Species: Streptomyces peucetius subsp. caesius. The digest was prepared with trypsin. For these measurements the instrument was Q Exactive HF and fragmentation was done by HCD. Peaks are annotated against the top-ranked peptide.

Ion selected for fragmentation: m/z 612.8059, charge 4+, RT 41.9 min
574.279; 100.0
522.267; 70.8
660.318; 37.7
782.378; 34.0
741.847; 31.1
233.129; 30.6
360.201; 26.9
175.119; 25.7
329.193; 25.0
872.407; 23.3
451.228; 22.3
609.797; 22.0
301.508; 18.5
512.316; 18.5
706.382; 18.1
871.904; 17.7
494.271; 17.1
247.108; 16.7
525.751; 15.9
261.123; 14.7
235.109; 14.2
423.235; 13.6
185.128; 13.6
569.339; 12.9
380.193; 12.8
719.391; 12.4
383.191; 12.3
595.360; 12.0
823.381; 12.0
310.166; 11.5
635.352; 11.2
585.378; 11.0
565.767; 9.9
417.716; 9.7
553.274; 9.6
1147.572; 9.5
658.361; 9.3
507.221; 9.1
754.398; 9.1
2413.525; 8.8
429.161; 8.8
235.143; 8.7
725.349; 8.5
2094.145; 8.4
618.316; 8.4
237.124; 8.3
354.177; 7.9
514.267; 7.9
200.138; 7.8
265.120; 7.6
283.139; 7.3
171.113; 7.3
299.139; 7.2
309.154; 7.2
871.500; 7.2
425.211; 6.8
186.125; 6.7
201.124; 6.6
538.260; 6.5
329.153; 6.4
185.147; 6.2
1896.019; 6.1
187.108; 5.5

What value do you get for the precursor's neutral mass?
The neutral mass is 2447.194 Da, from (m/z − 1.00728) × 4.

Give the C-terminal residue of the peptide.
R, that is, arginine.

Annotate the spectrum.
y1 = 175.12 | y3 = 329.19 | y6 = 719.39 | y6²⁺ = 360.20 | y7²⁺ = 417.72 | y9²⁺ = 525.75 | y10²⁺ = 574.28 | y10³⁺ = 383.19 | y11²⁺ = 609.80 | y12²⁺ = 660.32 | y13²⁺ = 741.85 | y14²⁺ = 823.38 | y15²⁺ = 871.90 | b2 = 185.13 | b8 = 635.35 | b9 = 706.38 | y10-NH3²⁺ = 565.77 | internal PY-CO = 233.13 | internal FS = 235.11 | internal YT-CO = 237.12 | internal YT-H2O = 247.11 | internal PY = 261.12 | internal YT = 265.12 | internal PGGA = 283.14 | internal PPGG = 309.15 | internal PGGAA = 354.18 | internal PPGGA = 380.19 | internal PGGAAA = 425.21 | internal PSED = 429.16 | internal PPGGAA = 451.23 | y15²⁺ 13C = 872.41

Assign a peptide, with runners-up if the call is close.
IAPPGGAAAPYYTAPSEDFSRPGR
Match confidence: high, 99%